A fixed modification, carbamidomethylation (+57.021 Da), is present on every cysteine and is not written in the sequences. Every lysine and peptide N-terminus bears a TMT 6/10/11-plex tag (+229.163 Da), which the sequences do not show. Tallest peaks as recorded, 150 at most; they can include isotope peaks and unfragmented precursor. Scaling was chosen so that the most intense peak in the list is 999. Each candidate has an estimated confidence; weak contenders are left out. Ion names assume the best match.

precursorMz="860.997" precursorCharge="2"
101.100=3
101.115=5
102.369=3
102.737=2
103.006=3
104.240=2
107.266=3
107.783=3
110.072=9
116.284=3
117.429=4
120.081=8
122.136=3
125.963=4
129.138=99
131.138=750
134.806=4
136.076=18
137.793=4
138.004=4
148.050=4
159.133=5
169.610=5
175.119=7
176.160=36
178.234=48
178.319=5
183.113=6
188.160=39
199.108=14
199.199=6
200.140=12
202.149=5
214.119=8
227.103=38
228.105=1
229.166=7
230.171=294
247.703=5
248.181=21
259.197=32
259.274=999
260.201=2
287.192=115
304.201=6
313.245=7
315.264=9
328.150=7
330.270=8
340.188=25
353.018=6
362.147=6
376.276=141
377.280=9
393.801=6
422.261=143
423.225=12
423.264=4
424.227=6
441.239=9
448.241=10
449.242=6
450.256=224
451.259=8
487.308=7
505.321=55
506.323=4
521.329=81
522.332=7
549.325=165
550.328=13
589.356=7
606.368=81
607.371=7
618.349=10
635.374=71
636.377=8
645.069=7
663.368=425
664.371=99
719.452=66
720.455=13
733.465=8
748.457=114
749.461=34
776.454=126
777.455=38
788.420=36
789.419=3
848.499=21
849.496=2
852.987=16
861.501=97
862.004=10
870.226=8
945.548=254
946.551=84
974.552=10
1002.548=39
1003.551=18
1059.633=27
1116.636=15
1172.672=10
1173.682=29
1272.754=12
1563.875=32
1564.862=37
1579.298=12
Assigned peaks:
ion	m/z
reporter ion	131.138
b4+	663.368
whole tag	230.171
y6+	945.548
b2+	450.256
b3+	549.325
a2+	422.261
y1+	376.276
b5+	776.454
b1+	287.192
a5+	748.457
reporter ion	129.138
b4+ isotope	664.371
y6+ isotope	946.551
a3+	521.329
y3+	606.368
a4+	635.374
y4+	719.452
y2+	505.321
b7+	1002.548
internal PE	227.103
b5+ isotope	777.455
a5+ isotope	749.461
a1+	259.197
internal LPE	340.188
y5+	848.499
Y immonium	136.076
b7+ isotope	1003.551
internal PE-CO	199.108
b3+ isotope	550.328
y4+ isotope	720.455
y8+	1172.672
a7+	974.552
internal PELT	441.239
y1+ isotope	377.280
a4+ isotope	636.377
internal VN	214.119
b2+ isotope	451.259
y2-H2O+	487.308
a3+ isotope	522.332
y3+ isotope	607.371
a2+ isotope	423.264
y2+ isotope	506.323
y5+ isotope	849.496
a1+ isotope	260.201
internal PE isotope	228.105
Matches:
1. GYVNLPELTEK - 99%
Calculated mass: 1719.9813 Da | Intensity explained: 69% | Cleavages seen: 10 of 10 | Protein match: Surfactin synthase subunit 2 (srfAB, Q04747) | Precursor neutral mass: 1719.979 Da | Order not shown by the fragments: none

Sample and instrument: In terms of species, the sample is from Bacillus subtilis PY79. Digestion protease: trypsin. The spectra were recorded on Orbitrap Fusion.